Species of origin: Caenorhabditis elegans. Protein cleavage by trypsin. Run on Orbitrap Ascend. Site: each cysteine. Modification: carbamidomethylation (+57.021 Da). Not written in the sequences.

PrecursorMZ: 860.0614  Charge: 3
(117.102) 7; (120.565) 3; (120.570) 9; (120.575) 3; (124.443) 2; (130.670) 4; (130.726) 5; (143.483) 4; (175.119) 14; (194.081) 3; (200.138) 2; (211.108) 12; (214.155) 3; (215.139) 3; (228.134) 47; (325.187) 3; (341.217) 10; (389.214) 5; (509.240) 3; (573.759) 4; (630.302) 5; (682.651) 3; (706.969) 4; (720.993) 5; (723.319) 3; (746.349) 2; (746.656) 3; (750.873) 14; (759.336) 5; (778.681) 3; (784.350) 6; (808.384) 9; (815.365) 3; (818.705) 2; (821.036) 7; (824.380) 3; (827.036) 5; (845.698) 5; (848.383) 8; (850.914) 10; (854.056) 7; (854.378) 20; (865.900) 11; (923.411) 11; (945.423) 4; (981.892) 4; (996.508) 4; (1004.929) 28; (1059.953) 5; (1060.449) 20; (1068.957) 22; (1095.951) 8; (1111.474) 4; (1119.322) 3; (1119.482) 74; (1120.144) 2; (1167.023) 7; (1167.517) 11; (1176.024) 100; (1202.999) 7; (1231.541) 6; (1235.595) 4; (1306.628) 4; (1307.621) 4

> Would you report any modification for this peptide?
Reportable modification: yes; dioxidation on M6.

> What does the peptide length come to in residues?
Peptide length = 21 residues.

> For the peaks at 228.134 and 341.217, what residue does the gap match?
Spacing 113.083 -> leucine or isoleucine (L/I), residue mass 113.084.

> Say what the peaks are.
175.119 → y1
509.240 → y8++
573.759 → y9++
630.302 → y10++
750.873 → y12++
808.384 → y13++
865.900 → y14++
923.411 → y15++
1004.929 → y16++
1068.957 → y17++
1119.482 → y18++
746.656 → y18+++
1176.024 → y19++
784.350 → y19+++
827.036 → y20+++
228.134 → b2
341.217 → b3
848.383 → b7
1059.953 → y17-H2O++
1060.449 → y17-NH3++
1167.023 → y19-H2O++
1167.517 → y19-NH3++
1231.541 → y20-NH3++
211.108 → b2-NH3
200.138 → a2
854.056 → prec-H2O+++
854.378 → prec-NH3+++
215.139 → int. LT

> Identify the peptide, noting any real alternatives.
VQLTQM[Dioxidation]DDDQLLENEQEARDR
Confidence: 90%
Not ruled out: none